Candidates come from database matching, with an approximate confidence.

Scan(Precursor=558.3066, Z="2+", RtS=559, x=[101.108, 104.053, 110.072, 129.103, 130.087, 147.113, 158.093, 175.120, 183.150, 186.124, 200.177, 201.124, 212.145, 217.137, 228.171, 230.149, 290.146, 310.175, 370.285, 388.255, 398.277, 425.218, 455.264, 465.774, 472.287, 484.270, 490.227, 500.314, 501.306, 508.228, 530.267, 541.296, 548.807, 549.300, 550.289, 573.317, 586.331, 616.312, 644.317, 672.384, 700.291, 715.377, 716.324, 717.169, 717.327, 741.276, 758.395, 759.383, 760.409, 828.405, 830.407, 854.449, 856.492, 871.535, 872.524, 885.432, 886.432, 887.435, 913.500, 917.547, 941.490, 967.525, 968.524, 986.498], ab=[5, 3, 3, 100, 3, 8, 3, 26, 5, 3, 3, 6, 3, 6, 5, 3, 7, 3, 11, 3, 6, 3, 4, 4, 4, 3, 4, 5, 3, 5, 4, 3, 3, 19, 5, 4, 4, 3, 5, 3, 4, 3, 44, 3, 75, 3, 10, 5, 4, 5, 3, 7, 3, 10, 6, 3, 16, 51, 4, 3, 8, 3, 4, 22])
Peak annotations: 175.12 is y1; 472.29 is y4; 586.33 is y5; 715.38 is y6; 530.27 is b4; 644.32 is b5; 828.41 is b7; 941.49 is b8; 158.09 is y1-NH3; 455.26 is y4-NH3; 854.45 is y7-NH3; 967.53 is y8-NH3; 484.27 is y8-NH3²⁺; 217.14 is a2; 913.50 is a8; 549.30 is p-H2O²⁺; 104.05 is immonium M
Best match: MLRENPSLR
How sure: firm
Modifications: none | Monoisotopic mass: 1114.5917 Da | Mass error: +6.2 ppm | Matched intensity: 18% | Cleavages seen: 5 of 8 | Species: Acididesulfobacillus acetoxydans
Further peaks fit a co-eluting peptide: KVGIPEAEDR (2+), giving 228.17 is b2; 290.15 is y2; 398.28 is b4; 490.23 is y4; 716.32 is y6; 886.43 is y8

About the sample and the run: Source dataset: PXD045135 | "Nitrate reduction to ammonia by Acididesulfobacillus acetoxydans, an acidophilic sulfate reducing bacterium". The analysed material came from Acididesulfobacillus acetoxydans. Sample conditions: strain: DSM 29876; material: cells; medium: anoxic basal medium with glycerol and yeast extract; time: mid-exponential phase; treatment: nitrate as electron acceptor (20 mM nitrate). For digestion, trypsin was used. Precursors were fragmented using HCD; instrument: Orbitrap Exploris 480.